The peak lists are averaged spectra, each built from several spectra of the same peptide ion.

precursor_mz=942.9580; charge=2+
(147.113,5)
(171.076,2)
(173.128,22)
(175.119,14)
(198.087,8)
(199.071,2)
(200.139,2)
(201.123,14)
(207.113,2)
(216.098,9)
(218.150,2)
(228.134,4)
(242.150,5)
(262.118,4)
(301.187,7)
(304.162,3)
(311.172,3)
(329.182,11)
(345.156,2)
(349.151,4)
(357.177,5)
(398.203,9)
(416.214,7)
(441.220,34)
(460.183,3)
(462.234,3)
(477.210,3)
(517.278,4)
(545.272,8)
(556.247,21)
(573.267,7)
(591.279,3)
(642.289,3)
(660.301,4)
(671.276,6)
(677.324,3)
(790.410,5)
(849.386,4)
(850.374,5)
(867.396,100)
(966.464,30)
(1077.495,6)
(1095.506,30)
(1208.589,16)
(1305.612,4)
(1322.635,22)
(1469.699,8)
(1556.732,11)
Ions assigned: y(1) +R at 175.119 | y(2) +E at 304.162 | y(3) +H at 441.220 | y(4) +D at 556.247 | y(5) +D at 671.276 | y(7) +PV at 867.396 | y(8) +V at 966.464 | y(9) +E at 1095.506 | y(10) +L at 1208.589 | y(11) +N at 1322.635 | y(12) +F at 1469.699 | y(13) +S at 1556.732 | b(2) +SL at 201.123 | b(3) +Q at 329.182 | b(4) +S at 416.214 | b(6) +FN at 677.324 | b(7) +L at 790.410 | y(7)-H2O at 849.386 | y(7)-NH3 at 850.374 | y(9)-H2O at 1077.495 | y(11)-NH3 at 1305.612 | b(3)-H2O at 311.172 | b(4)-H2O at 398.203 | b(5)-H2O at 545.272 | b(6)-NH3 at 660.301 | a(2) at 173.128 | a(3) at 301.187 | internal QS-H2O at 198.087 | internal NL-CO at 200.139 | internal QS at 216.098 | internal NL at 228.134 | internal LQ at 242.150 | internal FN at 262.118 | internal SFN at 349.151 | internal NLE at 357.177 | internal SFNL at 462.234 | internal QSFN at 477.210
Hits:
  SLQSFNLEVPVDDHER: confident
Mods: none; Share of listed intensity explained: 93%; Bonds covered: 13 of 15; Protein match: Phosphate acetyltransferase (pta, P0A9M8); Species: Escherichia coli; Stretches of unproven order: S1-L2, P10-V11

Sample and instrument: organism=Escherichia coli. Fragmentation used: HCD.